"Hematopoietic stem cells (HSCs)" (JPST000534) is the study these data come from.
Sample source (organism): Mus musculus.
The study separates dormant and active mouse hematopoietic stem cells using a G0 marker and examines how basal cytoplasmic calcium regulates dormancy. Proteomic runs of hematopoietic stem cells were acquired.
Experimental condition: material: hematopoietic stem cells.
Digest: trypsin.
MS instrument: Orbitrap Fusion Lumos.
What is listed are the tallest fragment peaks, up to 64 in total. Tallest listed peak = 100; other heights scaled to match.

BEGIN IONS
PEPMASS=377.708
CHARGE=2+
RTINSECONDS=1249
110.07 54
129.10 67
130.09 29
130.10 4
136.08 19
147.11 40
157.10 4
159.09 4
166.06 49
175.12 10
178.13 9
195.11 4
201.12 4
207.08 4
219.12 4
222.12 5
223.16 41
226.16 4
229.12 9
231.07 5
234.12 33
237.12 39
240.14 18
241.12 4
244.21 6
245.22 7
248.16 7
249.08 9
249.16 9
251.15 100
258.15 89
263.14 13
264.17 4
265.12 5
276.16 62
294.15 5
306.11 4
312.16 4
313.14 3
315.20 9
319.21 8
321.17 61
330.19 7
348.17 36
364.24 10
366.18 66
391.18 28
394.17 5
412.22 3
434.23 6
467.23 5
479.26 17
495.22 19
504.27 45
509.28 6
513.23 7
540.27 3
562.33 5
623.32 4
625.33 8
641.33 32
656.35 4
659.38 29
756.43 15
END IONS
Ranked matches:
1. LPNGPEK, 0.60
Fragment annotation:
147.11,y1+
276.16,y2+
641.33,y6+
321.17,y6++
479.26,b5+
129.10,y1-H2O+
130.09,y1-NH3+
258.15,y2-H2O+
412.22,y4-H2O+
623.32,y6-H2O+
312.16,y6-H2O++
366.18,internal PNGP
495.22,internal PNGPE
130.10,y1-H2O+ isotope